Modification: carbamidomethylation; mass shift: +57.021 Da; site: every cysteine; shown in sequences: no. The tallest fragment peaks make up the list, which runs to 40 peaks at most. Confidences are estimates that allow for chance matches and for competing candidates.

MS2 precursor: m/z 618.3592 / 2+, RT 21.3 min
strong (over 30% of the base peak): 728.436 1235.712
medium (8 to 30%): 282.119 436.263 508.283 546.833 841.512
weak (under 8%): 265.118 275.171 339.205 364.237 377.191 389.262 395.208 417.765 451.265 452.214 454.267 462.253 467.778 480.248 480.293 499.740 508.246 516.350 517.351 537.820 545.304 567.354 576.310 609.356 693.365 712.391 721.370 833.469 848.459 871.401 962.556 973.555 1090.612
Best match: SGHIIPDKLQK (99%)
Elemental formula: C55H94N16O16
Monoisotopic mass: 1234.7034 Da
Cleavages seen: 7 of 10
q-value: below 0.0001
Species: Flavobacterium johnsoniae
Precursor neutral mass: 1234.704 Da
Annotation: 1235.712 precursor; 728.436 y6; 508.283 b5; 841.512 y7; 282.119 b3; 537.820 y9-NH3(2+); 545.304 b10(2+); 480.293 a5; 848.459 b8; 516.350 y4; 609.356 precursor-H2O(2+); 275.171 y2; 454.267 int. IPDK; 377.191 b4-H2O; 395.208 b4

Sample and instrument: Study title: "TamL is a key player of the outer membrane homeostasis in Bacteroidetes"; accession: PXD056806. Sampled organism(s): Flavobacterium johnsoniae. The sample: medium: CYE medium. Digestion: trypsin. Mass spectrometer: timsTOF Pro.